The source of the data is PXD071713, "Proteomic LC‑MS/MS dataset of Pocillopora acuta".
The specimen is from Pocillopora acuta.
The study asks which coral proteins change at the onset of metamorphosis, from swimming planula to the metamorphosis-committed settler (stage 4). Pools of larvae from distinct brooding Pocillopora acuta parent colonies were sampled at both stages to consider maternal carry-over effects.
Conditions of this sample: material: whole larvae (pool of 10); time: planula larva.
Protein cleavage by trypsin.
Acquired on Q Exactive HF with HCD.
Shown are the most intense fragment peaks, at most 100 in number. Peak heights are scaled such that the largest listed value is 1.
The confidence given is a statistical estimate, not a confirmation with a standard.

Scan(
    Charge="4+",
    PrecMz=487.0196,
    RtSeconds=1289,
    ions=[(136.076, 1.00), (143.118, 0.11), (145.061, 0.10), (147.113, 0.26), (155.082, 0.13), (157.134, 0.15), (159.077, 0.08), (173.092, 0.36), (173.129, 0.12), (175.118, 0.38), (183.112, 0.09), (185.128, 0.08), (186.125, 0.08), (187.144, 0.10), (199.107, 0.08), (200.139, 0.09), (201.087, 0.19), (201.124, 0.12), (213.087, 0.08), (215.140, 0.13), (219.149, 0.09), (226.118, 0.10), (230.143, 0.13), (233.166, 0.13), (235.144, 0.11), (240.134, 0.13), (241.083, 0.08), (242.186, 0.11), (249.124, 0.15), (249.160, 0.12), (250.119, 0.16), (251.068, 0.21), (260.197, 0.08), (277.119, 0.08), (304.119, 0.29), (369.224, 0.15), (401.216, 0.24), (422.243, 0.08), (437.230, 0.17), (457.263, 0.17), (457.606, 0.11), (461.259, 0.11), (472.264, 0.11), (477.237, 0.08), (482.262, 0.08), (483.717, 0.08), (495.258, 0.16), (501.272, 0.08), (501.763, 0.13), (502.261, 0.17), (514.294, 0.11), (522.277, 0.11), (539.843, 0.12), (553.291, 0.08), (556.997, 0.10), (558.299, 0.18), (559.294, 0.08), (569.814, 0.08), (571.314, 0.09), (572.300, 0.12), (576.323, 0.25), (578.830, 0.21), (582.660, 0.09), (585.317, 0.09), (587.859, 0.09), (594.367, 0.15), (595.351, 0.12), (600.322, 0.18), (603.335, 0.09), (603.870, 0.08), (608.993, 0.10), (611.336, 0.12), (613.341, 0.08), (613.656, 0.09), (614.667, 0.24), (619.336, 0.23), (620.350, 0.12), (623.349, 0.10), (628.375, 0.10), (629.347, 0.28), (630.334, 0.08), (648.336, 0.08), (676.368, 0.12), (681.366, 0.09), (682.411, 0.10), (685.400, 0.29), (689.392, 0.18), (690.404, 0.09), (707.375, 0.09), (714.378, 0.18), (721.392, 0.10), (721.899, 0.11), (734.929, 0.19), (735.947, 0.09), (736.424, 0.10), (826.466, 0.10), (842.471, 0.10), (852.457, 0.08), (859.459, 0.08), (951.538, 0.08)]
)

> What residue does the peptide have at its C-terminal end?
Arginine [R].

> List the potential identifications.
AEEFVYQKLDKPKPPR, 99%

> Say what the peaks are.
136.076 → immonium Y
175.118 → y1
173.092 → a2
685.400 → y11++
734.929 → y12++
201.087 → b2
457.263 → y11+++
369.224 → y3
594.367 → y5
595.351 → y10-NH3++
539.843 → y9++
249.160 → y4++
603.870 → y10++

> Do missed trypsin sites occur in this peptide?
The count is 1, after K8.